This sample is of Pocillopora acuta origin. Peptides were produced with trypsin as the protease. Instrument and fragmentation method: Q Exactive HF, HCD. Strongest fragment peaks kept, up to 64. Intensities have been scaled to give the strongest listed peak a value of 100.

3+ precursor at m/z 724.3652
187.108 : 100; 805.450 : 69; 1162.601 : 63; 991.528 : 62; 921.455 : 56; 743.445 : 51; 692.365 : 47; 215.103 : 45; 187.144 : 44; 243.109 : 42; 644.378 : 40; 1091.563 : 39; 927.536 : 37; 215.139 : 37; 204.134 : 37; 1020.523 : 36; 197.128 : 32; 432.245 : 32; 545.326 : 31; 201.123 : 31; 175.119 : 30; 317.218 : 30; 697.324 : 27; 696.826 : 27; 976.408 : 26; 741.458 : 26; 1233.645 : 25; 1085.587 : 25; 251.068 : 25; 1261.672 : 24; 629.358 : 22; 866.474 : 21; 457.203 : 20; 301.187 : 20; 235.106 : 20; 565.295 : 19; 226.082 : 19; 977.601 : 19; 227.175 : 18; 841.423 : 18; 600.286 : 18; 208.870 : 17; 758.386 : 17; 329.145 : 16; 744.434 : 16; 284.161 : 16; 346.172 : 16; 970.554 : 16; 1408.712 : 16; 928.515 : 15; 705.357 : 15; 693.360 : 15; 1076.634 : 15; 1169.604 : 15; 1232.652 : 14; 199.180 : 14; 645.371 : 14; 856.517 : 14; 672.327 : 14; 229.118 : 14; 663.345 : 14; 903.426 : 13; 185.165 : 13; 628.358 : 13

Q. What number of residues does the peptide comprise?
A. Residues: 20.

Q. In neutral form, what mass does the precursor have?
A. Evaluating 3 × (m/z − 1.00728) gives 2170.074 Da.

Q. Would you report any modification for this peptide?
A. Nope.

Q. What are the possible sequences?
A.
* LTSSTGSEFVAAVYEHAFVR (0.99)

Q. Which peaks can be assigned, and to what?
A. 175.12 -> y(1), 187.14 -> a(2), 197.13 -> b(2)-H2O, 215.14 -> b(2), 284.16 -> b(3)-H2O, 629.36 -> y(5), 758.39 -> y(6), 841.42 -> y(15) 2+, 921.46 -> y(7), 1020.52 -> y(8), 1091.56 -> y(9), 1162.60 -> y(10), 1261.67 -> y(11), 1408.71 -> y(12)

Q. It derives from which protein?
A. CN hydrolase domain-containing protein (pdam_00003756, A0A3M6UEC1, Pocillopora damicornis), residues 477 to 496.

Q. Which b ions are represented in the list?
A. b2.

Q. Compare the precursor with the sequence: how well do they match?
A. We calculate m/z 724.3638, so the error is +2.0 ppm.